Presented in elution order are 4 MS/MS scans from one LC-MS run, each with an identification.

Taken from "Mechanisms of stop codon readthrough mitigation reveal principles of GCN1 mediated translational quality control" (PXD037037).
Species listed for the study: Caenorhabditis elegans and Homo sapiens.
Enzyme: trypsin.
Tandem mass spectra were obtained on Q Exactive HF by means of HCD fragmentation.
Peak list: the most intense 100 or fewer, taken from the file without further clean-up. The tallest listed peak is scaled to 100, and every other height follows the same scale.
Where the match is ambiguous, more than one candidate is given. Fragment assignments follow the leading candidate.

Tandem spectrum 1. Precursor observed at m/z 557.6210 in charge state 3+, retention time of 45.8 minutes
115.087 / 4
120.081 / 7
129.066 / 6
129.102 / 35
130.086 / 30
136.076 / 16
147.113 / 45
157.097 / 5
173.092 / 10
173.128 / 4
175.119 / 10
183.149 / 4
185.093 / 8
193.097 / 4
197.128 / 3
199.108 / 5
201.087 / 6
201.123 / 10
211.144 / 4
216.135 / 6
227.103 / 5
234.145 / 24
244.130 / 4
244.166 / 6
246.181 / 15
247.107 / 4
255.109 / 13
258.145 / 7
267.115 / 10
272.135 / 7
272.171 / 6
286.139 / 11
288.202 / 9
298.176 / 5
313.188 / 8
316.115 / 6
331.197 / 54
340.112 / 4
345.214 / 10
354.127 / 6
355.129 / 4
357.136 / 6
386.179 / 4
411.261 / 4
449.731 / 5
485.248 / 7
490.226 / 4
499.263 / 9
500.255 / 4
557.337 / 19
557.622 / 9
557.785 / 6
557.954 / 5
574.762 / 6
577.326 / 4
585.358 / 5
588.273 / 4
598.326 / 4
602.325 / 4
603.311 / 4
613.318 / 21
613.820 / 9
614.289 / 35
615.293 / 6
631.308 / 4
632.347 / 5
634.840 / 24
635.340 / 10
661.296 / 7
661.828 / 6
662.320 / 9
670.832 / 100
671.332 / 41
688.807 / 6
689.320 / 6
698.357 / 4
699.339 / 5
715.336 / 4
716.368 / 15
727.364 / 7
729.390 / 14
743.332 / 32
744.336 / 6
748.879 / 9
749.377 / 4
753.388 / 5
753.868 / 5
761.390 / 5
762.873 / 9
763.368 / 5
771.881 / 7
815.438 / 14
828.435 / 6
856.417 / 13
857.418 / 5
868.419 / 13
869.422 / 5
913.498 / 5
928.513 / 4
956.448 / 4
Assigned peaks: y1 +K at 147.113; y2 +S at 234.145; y3 +P at 331.197; y5 +RD at 602.325; y6 +N at 716.368; y7 +V at 815.438; y8 +L at 928.513; b2 +DR at 272.135; b4 +IN at 499.263; b5 +D at 614.289; b6 +E at 743.332; b7 +L at 856.417; b10 2+ +VNR at 613.318; b11 2+ +D at 670.832; b13 2+ +PS at 762.873; y1-H2O at 129.102; y1-NH3 at 130.086; y2-H2O at 216.135; y3-H2O at 313.188; y3-H2O 2+ at 157.097; y6-H2O at 698.357; y6-NH3 at 699.339; b2-NH3 at 255.109; b11-H2O 2+ at 661.828; b11-NH3 2+ at 662.320; b13-H2O 2+ at 753.868; a6 at 715.336; p 3+ at 557.622; PS internal at 185.093; NRD internal at 386.179; VNRD internal at 485.248; p 3+ isotope at 557.954; b10 2+ isotope at 613.820; b5 isotope at 615.293; b11 2+ isotope at 671.332; b6 isotope at 744.336; b13 2+ isotope at 763.368; b7 isotope at 857.418
Best hit: DRINDELVNRDPSK
Estimated confidence: 99%
Modified residues: none
Order not shown by the fragments: D1-R2, I3-N4

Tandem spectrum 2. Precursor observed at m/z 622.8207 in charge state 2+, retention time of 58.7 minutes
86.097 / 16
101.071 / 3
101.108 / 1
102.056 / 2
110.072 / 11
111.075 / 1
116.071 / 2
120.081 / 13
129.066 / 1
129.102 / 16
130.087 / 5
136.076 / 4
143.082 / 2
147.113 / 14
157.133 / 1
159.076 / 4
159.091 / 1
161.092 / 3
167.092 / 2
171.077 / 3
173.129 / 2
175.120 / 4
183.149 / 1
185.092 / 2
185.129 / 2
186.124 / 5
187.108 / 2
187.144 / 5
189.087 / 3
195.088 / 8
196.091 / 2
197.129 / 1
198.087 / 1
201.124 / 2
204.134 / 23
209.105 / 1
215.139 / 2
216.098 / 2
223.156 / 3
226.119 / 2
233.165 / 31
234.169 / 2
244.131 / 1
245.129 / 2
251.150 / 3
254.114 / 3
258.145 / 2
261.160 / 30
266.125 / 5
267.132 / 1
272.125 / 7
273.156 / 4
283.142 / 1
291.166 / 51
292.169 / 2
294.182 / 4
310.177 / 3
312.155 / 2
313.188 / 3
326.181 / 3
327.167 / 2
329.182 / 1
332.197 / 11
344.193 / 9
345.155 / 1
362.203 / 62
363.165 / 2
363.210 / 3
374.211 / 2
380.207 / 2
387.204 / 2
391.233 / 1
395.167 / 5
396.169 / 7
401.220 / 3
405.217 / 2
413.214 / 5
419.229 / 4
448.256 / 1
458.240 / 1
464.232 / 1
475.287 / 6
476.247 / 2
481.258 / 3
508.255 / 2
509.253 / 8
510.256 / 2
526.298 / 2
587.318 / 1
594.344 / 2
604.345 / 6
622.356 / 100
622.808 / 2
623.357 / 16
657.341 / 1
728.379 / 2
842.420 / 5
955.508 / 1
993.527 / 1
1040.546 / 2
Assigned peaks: y1 +K at 147.113; y3 +HE at 413.214; y4 +L at 526.298; y5 +M at 657.341; y6 +A at 728.379; y7 +N at 842.420; y8 +I at 955.508; b2 +ST at 189.087; y1-H2O at 129.102; y1-NH3 at 130.087; y2-H2O at 258.145; b2-H2O at 171.077; b3-H2O at 272.125; a2 at 161.092; imm L/I at 86.097; imm K at 101.108; imm E at 102.056; imm H at 110.072; imm H isotope at 111.075
Best hit: STTINAMLHEK
Estimated confidence: 99%
Modified residues: none
Order not shown by the fragments: S1-T2, H9-E10

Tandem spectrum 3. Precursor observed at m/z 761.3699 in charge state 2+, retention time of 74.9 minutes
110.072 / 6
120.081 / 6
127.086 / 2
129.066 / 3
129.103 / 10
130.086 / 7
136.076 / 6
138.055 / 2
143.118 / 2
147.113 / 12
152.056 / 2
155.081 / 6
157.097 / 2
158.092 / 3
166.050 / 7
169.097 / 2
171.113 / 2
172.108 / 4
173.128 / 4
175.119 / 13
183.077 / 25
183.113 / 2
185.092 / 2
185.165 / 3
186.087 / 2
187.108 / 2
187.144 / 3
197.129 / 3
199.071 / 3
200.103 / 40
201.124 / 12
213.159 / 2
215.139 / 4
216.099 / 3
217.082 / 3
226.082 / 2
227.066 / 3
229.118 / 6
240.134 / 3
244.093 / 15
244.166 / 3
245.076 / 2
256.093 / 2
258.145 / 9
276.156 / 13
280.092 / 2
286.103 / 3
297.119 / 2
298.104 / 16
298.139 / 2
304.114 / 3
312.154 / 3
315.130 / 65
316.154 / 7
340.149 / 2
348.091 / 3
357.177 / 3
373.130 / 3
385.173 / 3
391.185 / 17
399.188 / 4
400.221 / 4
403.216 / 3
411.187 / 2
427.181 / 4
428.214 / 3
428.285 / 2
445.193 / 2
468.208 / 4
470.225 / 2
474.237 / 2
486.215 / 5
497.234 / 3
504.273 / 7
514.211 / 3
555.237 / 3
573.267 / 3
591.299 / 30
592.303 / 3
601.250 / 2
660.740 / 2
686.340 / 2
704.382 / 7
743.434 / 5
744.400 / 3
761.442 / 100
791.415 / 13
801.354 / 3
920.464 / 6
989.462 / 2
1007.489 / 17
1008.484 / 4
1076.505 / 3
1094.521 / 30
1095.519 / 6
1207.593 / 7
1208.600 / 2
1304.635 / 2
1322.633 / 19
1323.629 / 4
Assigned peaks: y1 +K at 147.113; y2 +E at 276.156; y3 +D at 391.185; y5 +SI at 591.299; y6 +I at 704.382; y7 +S at 791.415; y8 +E at 920.464; y9 +S at 1007.489; y10 +S at 1094.521; y12 +DL at 1322.633; b2 +AQ at 200.103; b3 +D at 315.130; b4 +L at 428.214; y1-H2O at 129.103; y1-NH3 at 130.086; y2-H2O at 258.145; y10-H2O at 1076.505; b2-NH3 at 183.077; b3-H2O at 297.119; b3-NH3 at 298.104; b4-NH3 at 411.187; b5-H2O at 497.234; a2 at 172.108; a4 at 400.221; LS-CO internal at 173.128; LS-H2O internal at 183.113; SE-H2O internal at 199.071; LS internal at 201.124; QD-CO internal at 216.099; SE internal at 217.082; DE-H2O internal at 227.066; DL internal at 229.118; QD internal at 244.093; DE internal at 245.076; SSE-H2O internal at 286.103; SSE internal at 304.114; QDL internal at 357.177; SIDE internal at 445.193; y5 isotope at 592.303; y9 isotope at 1008.484; y10 isotope at 1095.519; y12 isotope at 1323.629
Best hit: AQDLSSESISIDEK
Estimated confidence: 99%
Modified residues: none
Order not shown by the fragments: A1-Q2, S10-I11

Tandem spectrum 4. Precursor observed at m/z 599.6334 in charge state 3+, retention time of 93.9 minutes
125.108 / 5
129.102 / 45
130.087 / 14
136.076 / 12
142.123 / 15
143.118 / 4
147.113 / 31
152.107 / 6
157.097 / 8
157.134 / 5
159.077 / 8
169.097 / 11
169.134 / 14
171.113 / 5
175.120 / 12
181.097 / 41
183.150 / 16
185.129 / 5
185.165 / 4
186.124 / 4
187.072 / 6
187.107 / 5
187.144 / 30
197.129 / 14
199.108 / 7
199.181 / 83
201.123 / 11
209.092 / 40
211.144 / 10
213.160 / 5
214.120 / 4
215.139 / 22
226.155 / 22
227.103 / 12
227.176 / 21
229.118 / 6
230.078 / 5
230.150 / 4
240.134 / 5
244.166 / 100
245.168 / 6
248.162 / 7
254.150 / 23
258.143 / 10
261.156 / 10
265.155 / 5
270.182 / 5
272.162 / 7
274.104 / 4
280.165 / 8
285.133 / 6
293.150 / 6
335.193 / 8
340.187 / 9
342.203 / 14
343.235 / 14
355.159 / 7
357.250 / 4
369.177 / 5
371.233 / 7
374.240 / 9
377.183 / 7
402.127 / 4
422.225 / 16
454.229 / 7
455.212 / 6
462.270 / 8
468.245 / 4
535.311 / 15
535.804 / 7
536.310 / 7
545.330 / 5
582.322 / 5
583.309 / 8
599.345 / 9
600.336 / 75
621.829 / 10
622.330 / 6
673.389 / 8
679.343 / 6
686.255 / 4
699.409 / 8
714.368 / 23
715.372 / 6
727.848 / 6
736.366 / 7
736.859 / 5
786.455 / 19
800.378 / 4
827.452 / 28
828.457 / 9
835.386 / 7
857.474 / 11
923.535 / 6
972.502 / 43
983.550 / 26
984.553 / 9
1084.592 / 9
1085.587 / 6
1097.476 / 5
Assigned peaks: y1 +K at 147.113; y2 +P at 244.166; y3 +L at 357.250; y5 +ST at 545.330; y6 +Q at 673.389; y8 +HL at 923.535; y8 2+ at 462.270; y9 2+ +F at 535.804; y11 2+ +GD at 621.829; y12 2+ +D at 679.343; y13 2+ +N at 736.366; b2 +EP at 227.103; y1-H2O at 129.102; y1-NH3 at 130.087; y2-H2O at 226.155; y13-NH3 2+ at 727.848; b2-H2O at 209.092; a2 at 199.108; NDGD internal at 402.127; y2 isotope at 245.168; y9 2+ isotope at 536.310; y11 2+ isotope at 622.330
Best hit: EPVNDGDFHLQSTLPK
Estimated confidence: 99%
Modified residues: none
Order not shown by the fragments: E1-P2, G6-D7, H9-L10, S12-T13
Probable co-eluting peptide: LIDASVPELNK, 2+, precursor 599.84. Ions: b2 at 227.176; y2 at 261.156; b3 at 342.203; y3 at 374.240; b6 at 599.345; y5 at 600.336; y6 at 699.409; y8 at 857.474; y9 at 972.502; y10 at 1085.587